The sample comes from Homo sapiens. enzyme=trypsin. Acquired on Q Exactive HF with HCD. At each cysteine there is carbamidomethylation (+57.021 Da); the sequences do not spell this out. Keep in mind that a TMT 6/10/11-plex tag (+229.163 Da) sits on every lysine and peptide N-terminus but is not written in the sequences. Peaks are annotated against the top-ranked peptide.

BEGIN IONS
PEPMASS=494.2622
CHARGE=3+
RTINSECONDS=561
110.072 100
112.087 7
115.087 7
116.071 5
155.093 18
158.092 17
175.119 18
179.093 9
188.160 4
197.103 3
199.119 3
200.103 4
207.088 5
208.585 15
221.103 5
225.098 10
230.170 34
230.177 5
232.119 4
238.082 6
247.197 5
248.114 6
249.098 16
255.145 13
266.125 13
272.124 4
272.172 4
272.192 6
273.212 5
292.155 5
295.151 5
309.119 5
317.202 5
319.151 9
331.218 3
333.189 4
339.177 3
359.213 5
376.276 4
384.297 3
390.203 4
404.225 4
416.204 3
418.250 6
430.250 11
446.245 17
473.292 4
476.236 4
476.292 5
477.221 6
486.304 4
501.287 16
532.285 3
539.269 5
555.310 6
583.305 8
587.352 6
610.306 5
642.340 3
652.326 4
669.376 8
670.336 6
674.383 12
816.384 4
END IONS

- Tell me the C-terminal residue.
  R, arginine.

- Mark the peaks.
    175.12 y_1
  272.17 y_2
  486.30 y_4
  587.35 y_5
  674.38 y_6
  317.20 b_1
  446.25 b_2
  583.31 b_3
  292.16 b_3^2
  670.34 b_4
  158.09 y_1-NH3
  255.15 y_2-NH3
  652.33 b_4-H2O
  418.25 a_2
  555.31 a_3
  642.34 a_4
  197.10 internal-HS-CO
  207.09 internal-HS-H2O
  225.10 internal-HS
  110.07 H immonium
  112.09 R-NH3 immonium
  230.17 intact tag

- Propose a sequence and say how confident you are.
  SEHSHSTTLPR
ID confidence: near certain

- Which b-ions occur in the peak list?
  b1, b2, b3 and b4.

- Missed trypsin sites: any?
  The peptide contains none.

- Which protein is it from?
  Integrin beta-4 (ITGB4, P16144), residues 1498 to 1508.